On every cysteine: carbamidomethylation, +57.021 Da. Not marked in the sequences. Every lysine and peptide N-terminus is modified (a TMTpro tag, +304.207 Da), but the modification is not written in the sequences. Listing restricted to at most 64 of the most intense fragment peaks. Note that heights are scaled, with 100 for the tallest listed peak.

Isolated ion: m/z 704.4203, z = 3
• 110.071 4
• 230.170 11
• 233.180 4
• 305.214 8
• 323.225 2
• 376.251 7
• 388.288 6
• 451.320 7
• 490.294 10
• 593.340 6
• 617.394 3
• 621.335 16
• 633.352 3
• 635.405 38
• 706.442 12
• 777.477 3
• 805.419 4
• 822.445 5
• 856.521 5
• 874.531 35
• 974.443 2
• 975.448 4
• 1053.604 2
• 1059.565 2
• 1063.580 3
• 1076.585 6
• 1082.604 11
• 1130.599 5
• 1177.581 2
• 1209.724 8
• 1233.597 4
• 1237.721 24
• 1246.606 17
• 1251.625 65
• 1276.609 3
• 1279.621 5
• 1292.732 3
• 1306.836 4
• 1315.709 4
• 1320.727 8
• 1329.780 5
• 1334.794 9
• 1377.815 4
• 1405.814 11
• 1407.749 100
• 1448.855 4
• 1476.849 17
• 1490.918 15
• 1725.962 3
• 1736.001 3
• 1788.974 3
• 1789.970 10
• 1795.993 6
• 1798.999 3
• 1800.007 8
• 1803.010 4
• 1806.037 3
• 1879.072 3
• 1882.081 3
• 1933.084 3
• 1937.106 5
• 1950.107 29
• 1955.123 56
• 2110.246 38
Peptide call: ANMPSKPAAPSK, 99%
Chemical formula: C75[13C]21H162N18[15N]6O25S; Mass error: +0.0 ppm; Explained intensity: 34%; Source protein: Cytoskeleton-associated protein 5 (Ckap5, A0A8I6ALB1); Residues: 1078-1089; Organism: Rattus norvegicus; Observed mass: 2110.239 Da; Stretches of unproven order: P4-S5, P10-S11
Peak labels: 635.41 y3; 874.53 y6; 1237.72 b6; 1476.85 b9; 621.34 b3; 1490.92 y9; 706.44 y4; 1405.81 b8; 490.29 b2; 305.21 cleaved tag; 1209.72 a6; 376.25 b1; 451.32 y1; 593.34 a3; 856.52 y6-18; 1377.82 a8; 1448.86 a9; 805.42 b5; 1306.84 y7; 777.48 y5; 617.39 y3-18; 1736.00 y11

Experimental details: The origin of the sample is Rattus norvegicus. Protease used: trypsin. The data come from Q Exactive HF.